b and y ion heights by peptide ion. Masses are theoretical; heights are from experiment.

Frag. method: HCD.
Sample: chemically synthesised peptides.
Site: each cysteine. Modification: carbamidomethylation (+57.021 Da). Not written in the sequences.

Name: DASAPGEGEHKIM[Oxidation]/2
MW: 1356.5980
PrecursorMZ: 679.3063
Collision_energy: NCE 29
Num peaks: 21
166.053 170 y1
187.071 100 b2
274.103 170 b3
279.137 50 y2
345.140 80 b4
407.232 40 y3
442.193 20 b5
507.240 999 y9(2+)
542.758 200 y10(2+)
544.291 50 y4
586.274 200 y11(2+)
596.783 90 b12(2+)
621.793 150 y12(2+)
673.334 160 y5
730.355 80 y6
859.398 30 y7
916.419 60 y8
1013.472 589 y9
1079.475 40 b11
1084.509 40 y10
1192.559 20 b12

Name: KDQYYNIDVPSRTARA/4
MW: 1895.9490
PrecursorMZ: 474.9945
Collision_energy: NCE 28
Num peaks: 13
244.129 30 b2
253.480 20 y7(3+)
372.188 50 b3
379.717 519 y7(2+)
406.682 10 b6(2+)
429.251 619 y8(2+)
486.765 999 y9(2+)
535.251 280 b4
543.307 280 y10(2+)
600.328 360 y11(2+)
681.860 20 y12(2+)
698.314 80 b5
812.357 120 b6

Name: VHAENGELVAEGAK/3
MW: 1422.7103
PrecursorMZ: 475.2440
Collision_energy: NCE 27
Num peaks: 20
147.113 40 y1
218.150 20 y2
237.135 70 b2
275.171 120 y3
287.663 70 y6(2+)
304.643 20 b6(2+)
308.172 40 b3
344.205 50 y7(2+)
369.164 50 b7(2+)
404.214 120 y4
425.706 20 b8(2+)
437.214 60 b4
475.251 999 y5
551.257 60 b5
574.320 629 y6
608.279 230 b6
687.404 370 y7
737.321 549 b7
816.446 20 y8
850.405 250 b8

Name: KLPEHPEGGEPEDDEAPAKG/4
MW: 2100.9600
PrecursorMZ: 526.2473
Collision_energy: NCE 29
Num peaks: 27
186.616 90 y4(2+)
204.134 130 y2
222.134 20 y5(2+)
242.186 80 b2
275.171 50 y3
344.169 20 y7(2+)
372.224 569 y4
391.196 10 b11(3+)
401.682 20 y8(2+)
416.222 20 b7(2+)
434.210 20 b12(3+)
443.261 310 y5
468.282 10 b4
473.243 80 b9(2+)
514.730 40 y10(2+)
537.764 999 b10(2+)
572.304 120 y6
586.291 110 b11(2+)
605.341 70 b5
650.812 160 b12(2+)
687.331 100 y7
708.326 80 b13(2+)
765.839 130 b14(2+)
802.358 170 y8
830.360 50 b15(2+)
931.400 10 y9
1074.521 60 b10

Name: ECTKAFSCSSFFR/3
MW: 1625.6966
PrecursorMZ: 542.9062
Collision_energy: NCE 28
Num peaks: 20
175.119 100 y1
235.132 20 y3(2+)
278.648 30 y4(2+)
290.081 60 b2
322.187 120 y2
402.179 120 y6(2+)
445.695 20 y7(2+)
469.256 240 y3
519.223 40 b4
556.288 519 y4
590.260 20 b5
618.795 120 y10(2+)
643.320 999 y5
669.319 320 y11(2+)
737.329 20 b6
749.334 70 y12(2+)
803.350 280 y6
890.383 120 y7
1037.451 40 y8
1108.488 60 y9

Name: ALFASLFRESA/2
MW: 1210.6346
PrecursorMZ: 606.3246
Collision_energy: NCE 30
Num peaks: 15
177.087 50 y2
185.128 490 b2
332.197 390 b3
361.695 10 y6(2+)
403.234 80 b4
405.211 10 y7(2+)
462.231 140 y4
490.266 30 b5
609.299 490 y5
722.383 300 y6
809.415 999 y7
880.452 739 y8
906.520 30 b8
1027.521 619 y9
1035.562 30 b9

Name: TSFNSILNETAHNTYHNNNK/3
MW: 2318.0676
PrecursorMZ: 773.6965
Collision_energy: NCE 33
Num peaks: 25
147.113 161 y1
189.087 500 b2
261.156 71 y2
375.199 143 y3
450.198 54 b4
489.242 303 y4
537.230 36 b5
571.260 125 y9(2+)
606.779 71 y10(2+)
626.300 375 y5
657.303 161 y11(2+)
721.824 196 y12(2+)
778.845 482 y13(2+)
789.364 143 y6
835.388 999 y14(2+)
890.411 196 y7
891.930 214 y15(2+)
935.446 464 y16(2+)
992.467 392 y17(2+)
1004.454 285 y8
1066.001 125 y18(2+)
1141.513 321 y9
1212.550 161 y10
1313.598 196 y11
1556.684 36 y13

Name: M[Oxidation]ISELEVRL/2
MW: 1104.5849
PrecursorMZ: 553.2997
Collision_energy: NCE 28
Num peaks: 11
261.127 190 b2
288.203 40 y2
348.159 70 b3
387.271 100 y3
477.201 30 b4
487.752 30 b8(2+)
516.314 130 y4
629.398 150 y5
758.441 150 y6
845.473 999 y7
958.557 80 y8